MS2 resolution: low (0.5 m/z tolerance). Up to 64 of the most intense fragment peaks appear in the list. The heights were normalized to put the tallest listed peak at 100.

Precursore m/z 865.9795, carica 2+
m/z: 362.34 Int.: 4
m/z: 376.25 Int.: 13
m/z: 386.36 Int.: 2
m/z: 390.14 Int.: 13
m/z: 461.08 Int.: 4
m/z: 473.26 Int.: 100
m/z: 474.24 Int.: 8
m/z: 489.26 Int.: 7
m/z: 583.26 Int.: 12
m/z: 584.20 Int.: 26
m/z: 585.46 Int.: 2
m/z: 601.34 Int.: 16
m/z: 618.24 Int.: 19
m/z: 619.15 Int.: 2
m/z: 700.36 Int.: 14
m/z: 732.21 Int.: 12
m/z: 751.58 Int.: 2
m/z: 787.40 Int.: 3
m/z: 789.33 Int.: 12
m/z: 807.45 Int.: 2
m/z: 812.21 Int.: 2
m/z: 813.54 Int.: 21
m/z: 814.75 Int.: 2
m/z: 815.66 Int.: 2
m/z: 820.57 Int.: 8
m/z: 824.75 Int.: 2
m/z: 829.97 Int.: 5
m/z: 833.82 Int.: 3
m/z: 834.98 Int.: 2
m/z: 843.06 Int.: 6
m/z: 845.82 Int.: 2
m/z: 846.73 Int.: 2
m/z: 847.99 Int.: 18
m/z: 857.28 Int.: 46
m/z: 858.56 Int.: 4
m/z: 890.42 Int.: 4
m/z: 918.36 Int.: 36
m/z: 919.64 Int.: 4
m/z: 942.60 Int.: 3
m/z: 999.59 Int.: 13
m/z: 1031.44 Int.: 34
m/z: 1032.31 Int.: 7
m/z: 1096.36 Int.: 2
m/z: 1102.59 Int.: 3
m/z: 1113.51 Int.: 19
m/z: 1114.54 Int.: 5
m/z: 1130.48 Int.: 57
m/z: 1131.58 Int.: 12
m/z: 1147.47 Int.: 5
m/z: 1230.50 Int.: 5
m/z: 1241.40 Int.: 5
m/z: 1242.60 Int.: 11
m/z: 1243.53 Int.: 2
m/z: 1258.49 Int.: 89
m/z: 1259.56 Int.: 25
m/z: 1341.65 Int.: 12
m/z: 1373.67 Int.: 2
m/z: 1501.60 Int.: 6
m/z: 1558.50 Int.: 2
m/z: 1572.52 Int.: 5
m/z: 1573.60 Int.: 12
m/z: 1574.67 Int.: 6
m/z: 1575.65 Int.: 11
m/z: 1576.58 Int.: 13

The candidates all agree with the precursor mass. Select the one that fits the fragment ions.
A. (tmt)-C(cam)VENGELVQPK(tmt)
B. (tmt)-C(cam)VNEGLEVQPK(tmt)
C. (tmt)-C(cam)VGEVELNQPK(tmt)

(tmt)-C(cam)VENGELVQPK(tmt), labeled A. The b and y ion matches total 19 for A, 16 for B and 9 for C.

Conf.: 0.99
Fragment assignments: 376.25 y1, 473.26 y2, 601.34 y3, 700.36 y4, 813.54 y5, 942.60 y6, 999.59 y7, 1242.60 y9, 1341.65 y10, 390.14 b1, 489.26 b2, 618.24 b3, 732.21 b4, 789.33 b5, 918.36 b6, 1031.44 b7, 1130.48 b8, 1258.49 b9, 583.26 y3-H2O, 584.20 y3-NH3, 890.42 a6, 1102.59 a8, 1230.50 a9, 1113.51 y8 or b8-NH3, 857.28 precursor-H2O++, 474.24 y2 13C, 619.15 b3 13C, 1032.31 b7 13C, 1131.58 b8 13C, 1243.53 y9 13C, 1259.56 b9 13C